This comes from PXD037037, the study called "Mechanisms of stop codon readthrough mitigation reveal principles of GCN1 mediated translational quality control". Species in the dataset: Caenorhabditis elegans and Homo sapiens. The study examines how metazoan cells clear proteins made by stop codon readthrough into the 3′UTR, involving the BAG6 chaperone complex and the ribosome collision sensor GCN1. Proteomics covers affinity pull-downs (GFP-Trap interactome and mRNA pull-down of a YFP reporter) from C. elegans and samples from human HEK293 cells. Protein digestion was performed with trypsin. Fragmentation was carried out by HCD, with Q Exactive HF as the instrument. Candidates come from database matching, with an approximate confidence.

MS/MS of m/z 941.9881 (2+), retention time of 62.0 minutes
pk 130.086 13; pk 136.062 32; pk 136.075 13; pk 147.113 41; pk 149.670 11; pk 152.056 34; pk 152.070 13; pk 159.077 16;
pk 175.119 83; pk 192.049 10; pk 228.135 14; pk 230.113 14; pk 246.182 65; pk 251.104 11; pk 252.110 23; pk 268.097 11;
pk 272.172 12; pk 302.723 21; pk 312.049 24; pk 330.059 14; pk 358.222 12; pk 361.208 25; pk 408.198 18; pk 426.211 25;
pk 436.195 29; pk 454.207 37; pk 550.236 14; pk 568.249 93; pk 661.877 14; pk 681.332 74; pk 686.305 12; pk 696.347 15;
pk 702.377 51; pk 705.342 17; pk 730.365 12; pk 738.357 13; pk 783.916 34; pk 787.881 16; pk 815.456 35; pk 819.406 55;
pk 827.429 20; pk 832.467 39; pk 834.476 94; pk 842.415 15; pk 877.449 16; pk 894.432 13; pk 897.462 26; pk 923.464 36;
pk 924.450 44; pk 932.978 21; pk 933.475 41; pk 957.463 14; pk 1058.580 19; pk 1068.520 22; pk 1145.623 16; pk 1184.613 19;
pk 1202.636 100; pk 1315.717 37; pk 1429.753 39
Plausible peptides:
#1 SAASHNIGSGK(+58.01)LGGNLDVK (medium)
Assigned peaks:
pk 130.086 13 [y(1)-NH3]; pk 136.062 32 [?]; pk 136.075 13 [?]; pk 147.113 41 [y(1)]; pk 149.670 11 [?]; pk 152.056 34 [?]; pk 152.070 13 [?]; pk 159.077 16 [b(2)];
pk 175.119 83 [?]; pk 192.049 10 [?]; pk 228.135 14 [internal NI]; pk 230.113 14 [b(3)]; pk 246.182 65 [y(2)]; pk 251.104 11 [?]; pk 252.110 23 [internal HN]; pk 268.097 11 [?];
pk 272.172 12 [?]; pk 302.723 21 [?]; pk 312.049 24 [?]; pk 330.059 14 [?]; pk 358.222 12 [?]; pk 361.208 25 [y(3)]; pk 408.198 18 [?]; pk 426.211 25 [a(5)];
pk 436.195 29 [b(5)-H2O]; pk 454.207 37 [b(5)]; pk 550.236 14 [b(6)-H2O]; pk 568.249 93 [b(6)]; pk 661.877 14 [?]; pk 681.332 74 [b(7)]; pk 686.305 12 [?]; pk 696.347 15 [b(15)-H2O++];
pk 702.377 51 [y(7)]; pk 705.342 17 [b(15)++]; pk 730.365 12 [?]; pk 738.357 13 [b(8)]; pk 783.916 34 [y(15)++]; pk 787.881 16 [?]; pk 815.456 35 [y(8)]; pk 819.406 55 [b(17)++];
pk 827.429 20 [y(16)++]; pk 832.467 39 [?]; pk 834.476 94 [?]; pk 842.415 15 [?]; pk 877.449 16 [?]; pk 894.432 13 [?]; pk 897.462 26 [?]; pk 923.464 36 [?];
pk 924.450 44 [?]; pk 932.978 21 [prec-H2O++]; pk 933.475 41 [prec-NH3++]; pk 957.463 14 [?]; pk 1058.580 19 [y(10)]; pk 1068.520 22 [b(11)]; pk 1145.623 16 [y(11)]; pk 1184.613 19 [y(12)-H2O];
pk 1202.636 100 [y(12)]; pk 1315.717 37 [y(13)]; pk 1429.753 39 [y(14)]